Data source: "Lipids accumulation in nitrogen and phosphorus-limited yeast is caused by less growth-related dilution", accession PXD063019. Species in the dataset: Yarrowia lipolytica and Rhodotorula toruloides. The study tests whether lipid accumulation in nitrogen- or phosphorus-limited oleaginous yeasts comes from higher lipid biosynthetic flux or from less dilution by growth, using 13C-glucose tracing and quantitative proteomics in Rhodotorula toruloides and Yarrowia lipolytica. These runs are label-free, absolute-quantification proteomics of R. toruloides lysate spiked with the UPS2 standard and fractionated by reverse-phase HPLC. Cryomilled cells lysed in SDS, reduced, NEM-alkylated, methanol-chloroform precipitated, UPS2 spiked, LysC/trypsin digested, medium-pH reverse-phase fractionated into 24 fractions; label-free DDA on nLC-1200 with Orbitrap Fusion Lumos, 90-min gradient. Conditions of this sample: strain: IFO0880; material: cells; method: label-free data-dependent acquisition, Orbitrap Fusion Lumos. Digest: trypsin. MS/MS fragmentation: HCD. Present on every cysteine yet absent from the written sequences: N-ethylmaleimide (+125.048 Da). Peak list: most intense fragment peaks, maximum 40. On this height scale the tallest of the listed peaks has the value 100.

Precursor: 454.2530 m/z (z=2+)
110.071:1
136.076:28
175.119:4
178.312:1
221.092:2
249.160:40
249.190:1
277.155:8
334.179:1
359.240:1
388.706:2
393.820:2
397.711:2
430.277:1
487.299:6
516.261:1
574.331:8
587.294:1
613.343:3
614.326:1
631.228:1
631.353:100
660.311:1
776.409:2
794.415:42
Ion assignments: 136.076 = Y immonium, 175.119 = y1, 221.092 = int YG, 249.160 = a2, 277.155 = b2, 334.179 = b3, 359.240 = y3, 388.706 = y8-18^2, 397.711 = y8^2, 430.277 = y4, 487.299 = y5, 574.331 = y6, 613.343 = y7-18, 614.326 = y7-17, 631.353 = y7, 776.409 = y8-18, 794.415 = y8
Sequence: IYGSGAALR
Confidence: almost certain, 99%
Mods: none; Formula: C40H66N12O12; Monoisotopic mass: 906.4923 Da; Explained intensity: 96%; Bonds covered: 7 of 8; Observed mass: 906.491 Da